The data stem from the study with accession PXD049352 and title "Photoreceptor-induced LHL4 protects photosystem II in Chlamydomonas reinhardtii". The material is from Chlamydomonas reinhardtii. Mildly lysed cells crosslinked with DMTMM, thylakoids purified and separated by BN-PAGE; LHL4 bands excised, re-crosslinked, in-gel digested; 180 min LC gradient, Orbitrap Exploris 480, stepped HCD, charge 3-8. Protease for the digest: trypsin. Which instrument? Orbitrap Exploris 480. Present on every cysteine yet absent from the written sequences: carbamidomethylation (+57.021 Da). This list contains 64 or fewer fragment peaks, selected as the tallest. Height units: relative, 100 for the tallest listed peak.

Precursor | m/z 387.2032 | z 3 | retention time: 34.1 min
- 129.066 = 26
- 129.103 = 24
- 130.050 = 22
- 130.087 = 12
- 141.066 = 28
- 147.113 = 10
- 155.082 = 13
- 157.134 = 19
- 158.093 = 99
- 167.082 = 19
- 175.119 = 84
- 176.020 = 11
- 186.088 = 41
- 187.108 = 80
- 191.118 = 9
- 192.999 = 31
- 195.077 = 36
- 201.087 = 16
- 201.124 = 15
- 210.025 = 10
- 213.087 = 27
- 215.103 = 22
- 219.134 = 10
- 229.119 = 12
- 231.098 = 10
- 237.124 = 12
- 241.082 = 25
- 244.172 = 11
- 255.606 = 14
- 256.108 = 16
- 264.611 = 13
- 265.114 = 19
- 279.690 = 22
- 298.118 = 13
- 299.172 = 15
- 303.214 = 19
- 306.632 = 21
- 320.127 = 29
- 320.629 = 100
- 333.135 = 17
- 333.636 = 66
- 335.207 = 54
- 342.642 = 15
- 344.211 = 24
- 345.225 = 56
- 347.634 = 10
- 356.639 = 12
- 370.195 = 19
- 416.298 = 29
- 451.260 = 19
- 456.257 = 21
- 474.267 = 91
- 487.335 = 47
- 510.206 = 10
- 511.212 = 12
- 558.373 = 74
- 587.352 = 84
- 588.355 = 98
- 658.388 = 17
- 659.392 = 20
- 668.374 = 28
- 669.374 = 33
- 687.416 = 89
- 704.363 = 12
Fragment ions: 175.119 y1, 303.214 y2, 416.298 y3, 487.335 y4, 244.172 y4²⁺, 558.373 y5, 279.690 y5²⁺, 687.416 y6, 344.211 y6²⁺, 451.260 y8²⁺, 158.093 y1-NH3, 335.207 y6-H2O²⁺, 241.082 b2-H2O, 231.098 a2
Best match: EEDVEAALKR
Certainty: 0.99
Theoretical neutral mass: 1158.5881 Da
Mass error: -0.3 ppm
Neutral mass: 1158.588 Da
Residues whose order the peaks leave open: D3-V4